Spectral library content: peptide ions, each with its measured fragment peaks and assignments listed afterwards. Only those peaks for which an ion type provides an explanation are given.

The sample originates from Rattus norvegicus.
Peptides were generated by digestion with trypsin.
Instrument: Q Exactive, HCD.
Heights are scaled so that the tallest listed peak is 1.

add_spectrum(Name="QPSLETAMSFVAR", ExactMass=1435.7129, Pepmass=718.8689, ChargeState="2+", peaks=[(175.119,1.000,"y1"),(882.454,0.847,"y8"),(710.360,0.662,"y6"),(709.858,0.632,"p-H2O^2+"),(1011.493,0.496,"y9"),(208.109,0.446,"b2-H2O"),(781.404,0.435,"y7"),(579.326,0.289,"y5"),(296.126,0.219,"b3-NH3"),(209.092,0.199,"b2-NH3"),(345.225,0.188,"y3")])
Match confidence: probable, 90%

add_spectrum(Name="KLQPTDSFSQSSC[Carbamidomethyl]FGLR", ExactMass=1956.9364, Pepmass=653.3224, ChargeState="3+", peaks=[(826.387,1.000,"y7"),(739.358,0.530,"y6"),(370.244,0.399,"b3"),(770.404,0.370,"b7"),(492.296,0.331,"y4"),(175.120,0.297,"y1"),(954.440,0.295,"y8"),(917.472,0.268,"b8"),(345.225,0.253,"y3"),(1041.485,0.233,"y9"),(752.395,0.197,"b7-H2O"),(1004.505,0.193,"b9"),(216.098,0.181,"int. SQ"),(226.119,0.166,"int. QP"),(937.419,0.166,"y8-NH3"),(683.371,0.149,"b6"),(352.235,0.141,"b3-H2O"),(1024.454,0.134,"y9-NH3"),(242.149,0.122,"int. LQ"),(401.166,0.100,"int. PTDS"),(314.135,0.095,"int. PTD"),(986.494,0.094,"b9-H2O")])
Match confidence: confident, 99%

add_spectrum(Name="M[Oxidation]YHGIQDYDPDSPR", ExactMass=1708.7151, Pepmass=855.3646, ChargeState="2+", peaks=[(571.282,1.000,"y5"),(359.203,0.430,"y3"),(1262.572,0.310,"y11"),(448.167,0.216,"b3"),(1075.448,0.154,"b9-CH4SO"),(1139.446,0.146,"b9"),(1092.449,0.144,"y9"),(195.088,0.111,"int. HG"),(384.167,0.111,"b3-CH4SO"),(849.372,0.100,"y7"),(618.269,0.097,"b5"),(175.119,0.095,"y1"),(272.172,0.093,"y2"),(700.316,0.092,"y12^2+"),(505.185,0.091,"b4"),(964.401,0.083,"y8"),(1399.623,0.076,"y12"),(441.187,0.072,"b4-CH4SO"),(283.112,0.068,"a2"),(1206.530,0.064,"y10 iso1"),(255.145,0.063,"y2-NH3"),(430.154,0.057,"b3-H2O"),(308.172,0.049,"int. HGI"),(686.310,0.048,"y6"),(1205.532,0.046,"y10"),(746.324,0.043,"b6")])
Match confidence: confident, 99%

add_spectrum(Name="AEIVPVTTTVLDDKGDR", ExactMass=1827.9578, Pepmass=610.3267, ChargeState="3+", peaks=[(201.087,1.000,"b2"),(169.134,0.565,"int. VP-CO"),(314.171,0.550,"b3"),(173.092,0.421,"a2"),(197.129,0.349,"int. VP"),(1220.610,0.313,"y11"),(818.399,0.263,"y7"),(1018.518,0.180,"y9"),(475.262,0.175,"y4"),(175.119,0.154,"y1"),(917.466,0.148,"y8"),(1119.574,0.145,"y10"),(185.165,0.138,"int. IV-CO"),(705.309,0.132,"y6"),(298.177,0.128,"int. PVT"),(708.869,0.122,"y13^2+"),(590.289,0.106,"y5"),(1319.662,0.064,"y12"),(201.122,0.063,"int. VT"),(1416.725,0.062,"y13"),(286.175,0.060,"a3"),(280.165,0.050,"int. PVT-H2O"),(413.237,0.050,"b4"),(399.224,0.046,"int. PVTT"),(213.160,0.037,"int. IV"),(173.129,0.033,"int. VT-CO"),(500.271,0.032,"int. PVTTT")])
Match confidence: confident, 99%

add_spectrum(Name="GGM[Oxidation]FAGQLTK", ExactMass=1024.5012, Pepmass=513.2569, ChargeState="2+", peaks=[(764.432,1.000,"y7"),(262.085,0.892,"b3"),(546.325,0.851,"y5"),(617.363,0.831,"y6"),(147.113,0.533,"y1"),(248.160,0.447,"y2"),(361.243,0.345,"y3"),(198.087,0.229,"b3-CH4SO"),(257.125,0.213,"int. AGQ"),(416.192,0.166,"b5-CH4SO"),(481.258,0.151,"p-CH4SO^2+"),(230.150,0.100,"y2-H2O"),(480.190,0.076,"b5")])
Match confidence: confident, 99%

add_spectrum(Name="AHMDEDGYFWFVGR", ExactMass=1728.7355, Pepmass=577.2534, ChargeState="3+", peaks=[(478.277,1.000,"y4"),(664.355,0.932,"y5"),(159.091,0.660,"Imm-W"),(331.208,0.357,"y3"),(919.324,0.343,"b8"),(756.256,0.333,"b7"),(175.119,0.309,"y1"),(811.417,0.294,"y6"),(209.104,0.269,"b2"),(1066.388,0.204,"b9"),(340.144,0.188,"b3")])
Match confidence: confident, 99%